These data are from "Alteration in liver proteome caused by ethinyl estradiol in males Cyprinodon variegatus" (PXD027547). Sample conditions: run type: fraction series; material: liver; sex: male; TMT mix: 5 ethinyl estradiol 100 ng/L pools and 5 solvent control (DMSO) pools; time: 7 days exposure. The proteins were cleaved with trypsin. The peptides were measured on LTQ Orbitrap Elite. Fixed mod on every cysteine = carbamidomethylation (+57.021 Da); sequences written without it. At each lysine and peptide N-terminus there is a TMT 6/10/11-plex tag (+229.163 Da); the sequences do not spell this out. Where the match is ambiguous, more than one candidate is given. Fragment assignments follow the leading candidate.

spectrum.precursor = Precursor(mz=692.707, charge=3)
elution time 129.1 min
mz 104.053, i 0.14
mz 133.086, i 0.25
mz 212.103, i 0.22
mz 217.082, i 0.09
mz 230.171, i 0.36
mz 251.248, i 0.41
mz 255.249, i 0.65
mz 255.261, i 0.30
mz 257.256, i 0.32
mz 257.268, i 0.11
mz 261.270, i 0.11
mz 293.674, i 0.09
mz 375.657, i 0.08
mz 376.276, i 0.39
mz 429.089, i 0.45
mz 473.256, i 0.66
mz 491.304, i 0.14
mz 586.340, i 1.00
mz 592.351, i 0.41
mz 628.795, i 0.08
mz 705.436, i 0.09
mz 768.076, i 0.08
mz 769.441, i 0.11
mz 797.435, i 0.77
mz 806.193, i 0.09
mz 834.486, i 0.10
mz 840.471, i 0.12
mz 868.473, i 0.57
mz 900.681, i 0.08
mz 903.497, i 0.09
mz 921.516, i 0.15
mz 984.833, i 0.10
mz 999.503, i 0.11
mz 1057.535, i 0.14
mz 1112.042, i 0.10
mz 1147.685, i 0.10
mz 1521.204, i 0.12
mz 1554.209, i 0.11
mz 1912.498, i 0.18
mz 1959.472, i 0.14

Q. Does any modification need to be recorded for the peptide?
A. No, nothing to report.

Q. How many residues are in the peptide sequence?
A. A total of 15 residues.

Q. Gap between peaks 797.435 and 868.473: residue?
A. The separation is 71.038, consistent with alanine (A) at residue mass 71.037.

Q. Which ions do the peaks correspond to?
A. 376.276 y1 | 491.304 y2 | 592.351 y3 | 705.436 y4 | 921.516 y6 | 473.256 b2 | 586.340 b3 | 797.435 b5 | 868.473 b6 | 903.497 y6-H2O | 769.441 a5 | 212.103 internal PN | 217.082 internal SE | 104.053 imm. M | 230.171 tag ion

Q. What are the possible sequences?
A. QDLPNAMGVSELTDK (prob. 0.99)

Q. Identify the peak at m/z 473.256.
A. m/z 473.256 represents b2, namely the first 2 residues (QD), charge 1+.